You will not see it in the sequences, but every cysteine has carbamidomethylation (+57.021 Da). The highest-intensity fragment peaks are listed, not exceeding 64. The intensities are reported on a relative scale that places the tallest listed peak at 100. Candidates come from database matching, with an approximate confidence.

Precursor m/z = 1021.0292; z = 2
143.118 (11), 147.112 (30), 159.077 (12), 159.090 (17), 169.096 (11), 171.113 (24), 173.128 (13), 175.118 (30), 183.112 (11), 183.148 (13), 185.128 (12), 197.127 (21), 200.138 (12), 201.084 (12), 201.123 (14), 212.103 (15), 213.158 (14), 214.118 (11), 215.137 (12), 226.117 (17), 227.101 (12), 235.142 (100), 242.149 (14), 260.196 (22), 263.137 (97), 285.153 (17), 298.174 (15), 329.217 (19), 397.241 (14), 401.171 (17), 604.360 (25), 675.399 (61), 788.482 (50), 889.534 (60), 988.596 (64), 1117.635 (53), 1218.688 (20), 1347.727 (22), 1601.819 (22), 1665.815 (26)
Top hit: YVIGGGM(+15.99)ETEVTLATSGVLK
How sure: very strong
Competing matches: -
Elemental formula: C89H149N21O31S
Precursor error: -0.5 ppm
Intensity explained: 77%
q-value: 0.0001
Neutral mass: 2040.044 Da
Order taken from the database: Y1-V2, G4-M7, T15-V18
What each peak is:
235.142: a2
263.137: b2
988.596: y10
675.399: y7
889.534: y9
1117.635: y11
788.482: y8
147.112: y1
1665.815: y17
604.360: y6
171.113: internal IG
1347.727: y13
1601.819: y17-CH4SO
260.196: y2
197.127: internal TL-H2O
1218.688: y12
285.153: internal IGGG
213.158: internal VI
201.123: internal VT
173.128: internal VT-CO
215.137: internal TL
185.128: internal LA
143.118: internal IG-CO
183.112: internal VT-H2O

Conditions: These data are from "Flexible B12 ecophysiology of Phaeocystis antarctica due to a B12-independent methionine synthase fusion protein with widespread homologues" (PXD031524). The sample under study is from Phaeocystis antarctica. Peptides were produced with trypsin as the protease. Data acquired on Q Exactive.